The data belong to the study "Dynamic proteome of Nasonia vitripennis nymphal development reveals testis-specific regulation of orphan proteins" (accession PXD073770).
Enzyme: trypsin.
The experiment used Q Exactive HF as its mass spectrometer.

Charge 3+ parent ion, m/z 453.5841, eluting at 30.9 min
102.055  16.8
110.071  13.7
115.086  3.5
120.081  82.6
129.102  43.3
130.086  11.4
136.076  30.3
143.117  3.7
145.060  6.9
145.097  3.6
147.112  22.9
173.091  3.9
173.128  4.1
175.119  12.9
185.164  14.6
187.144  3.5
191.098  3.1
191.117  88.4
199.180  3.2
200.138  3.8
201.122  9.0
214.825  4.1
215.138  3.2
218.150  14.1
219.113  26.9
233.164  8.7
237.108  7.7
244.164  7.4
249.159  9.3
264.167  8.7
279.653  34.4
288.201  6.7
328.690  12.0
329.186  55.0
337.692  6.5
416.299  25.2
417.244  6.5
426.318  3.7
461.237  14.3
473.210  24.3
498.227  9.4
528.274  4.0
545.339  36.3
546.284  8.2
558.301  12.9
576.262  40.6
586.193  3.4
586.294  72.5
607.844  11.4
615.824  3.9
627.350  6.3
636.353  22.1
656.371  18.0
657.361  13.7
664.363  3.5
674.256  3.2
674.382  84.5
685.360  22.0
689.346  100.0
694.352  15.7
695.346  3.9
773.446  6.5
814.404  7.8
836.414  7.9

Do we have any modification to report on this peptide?
No modification to report.

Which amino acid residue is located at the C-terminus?
It is lysine (K).

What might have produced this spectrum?
SGGRDLVEELRK, confident, 99%

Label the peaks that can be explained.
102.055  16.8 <imm. E>
110.071  13.7 <none>
115.086  3.5 <none>
120.081  82.6 <none>
129.102  43.3 <y1-H2O>
130.086  11.4 <y1-NH3>
136.076  30.3 <none>
143.117  3.7 <none>
145.060  6.9 <b2>
145.097  3.6 <none>
147.112  22.9 <y1>
173.091  3.9 <none>
173.128  4.1 <none>
175.119  12.9 <none>
185.164  14.6 <none>
187.144  3.5 <none>
191.098  3.1 <none>
191.117  88.4 <none>
199.180  3.2 <none>
200.138  3.8 <y3-NH3^2>
201.122  9.0 <none>
214.825  4.1 <none>
215.138  3.2 <none>
218.150  14.1 <none>
219.113  26.9 <none>
233.164  8.7 <none>
237.108  7.7 <b5^2>
244.164  7.4 <none>
249.159  9.3 <none>
264.167  8.7 <y4-H2O^2>
279.653  34.4 <none>
288.201  6.7 <none>
328.690  12.0 <y5-H2O^2>
329.186  55.0 <none>
337.692  6.5 <y5^2>
416.299  25.2 <y3>
417.244  6.5 <none>
426.318  3.7 <none>
461.237  14.3 <none>
473.210  24.3 <b5>
498.227  9.4 <none>
528.274  4.0 <int EELR>
545.339  36.3 <y4>
546.284  8.2 <none>
558.301  12.9 <a6>
576.262  40.6 <none>
586.193  3.4 <none>
586.294  72.5 <b6>
607.844  11.4 <y10^2>
615.824  3.9 <none>
627.350  6.3 <y11-H2O^2>
636.353  22.1 <y11^2>
656.371  18.0 <y5-H2O>
657.361  13.7 <y5-NH3>
664.363  3.5 <none>
674.256  3.2 <none>
674.382  84.5 <y5>
685.360  22.0 <b7>
689.346  100.0 <none>
694.352  15.7 <none>
695.346  3.9 <none>
773.446  6.5 <y6>
814.404  7.8 <b8>
836.414  7.9 <none>
Probable co-eluting peptide: AFLDNEAK/2 at m/z 454.23, with 218.15 -> y2, 219.11 -> b2, 461.24 -> y4, 576.26 -> y5, 689.35 -> y6, 836.41 -> y7